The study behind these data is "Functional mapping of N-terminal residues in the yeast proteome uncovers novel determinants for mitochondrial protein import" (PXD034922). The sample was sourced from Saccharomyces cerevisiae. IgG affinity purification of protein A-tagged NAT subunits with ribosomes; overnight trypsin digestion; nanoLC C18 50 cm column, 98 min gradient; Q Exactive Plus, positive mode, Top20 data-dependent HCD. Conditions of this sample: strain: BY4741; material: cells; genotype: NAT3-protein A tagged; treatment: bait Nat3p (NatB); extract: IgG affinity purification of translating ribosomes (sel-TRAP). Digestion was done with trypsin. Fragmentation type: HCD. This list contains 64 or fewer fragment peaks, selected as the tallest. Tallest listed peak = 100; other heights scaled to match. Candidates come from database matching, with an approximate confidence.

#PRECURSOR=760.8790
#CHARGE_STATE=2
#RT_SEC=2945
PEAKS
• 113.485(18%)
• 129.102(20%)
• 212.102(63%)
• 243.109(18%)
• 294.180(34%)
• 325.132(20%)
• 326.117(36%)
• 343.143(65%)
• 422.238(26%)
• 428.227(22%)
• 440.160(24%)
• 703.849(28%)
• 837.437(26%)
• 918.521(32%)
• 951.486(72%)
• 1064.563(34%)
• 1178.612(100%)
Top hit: NPMNLNTNSLQFK
Probability correct: 99%
Lower-ranked matches: none
Precursor mass error: -1.2 ppm
Matched intensity: 86%
Bond coverage: 8 of 12
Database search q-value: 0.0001
Species: Saccharomyces cerevisiae
Labelled peaks:
129.102: y1-H2O
212.102: b2
294.180: y2
325.132: b3-H2O
326.117: b3-NH3
343.143: b3
422.238: y3
440.160: b4-NH3
703.849: y12 2+
837.437: y7
951.486: y8
1064.563: y9
1178.612: y10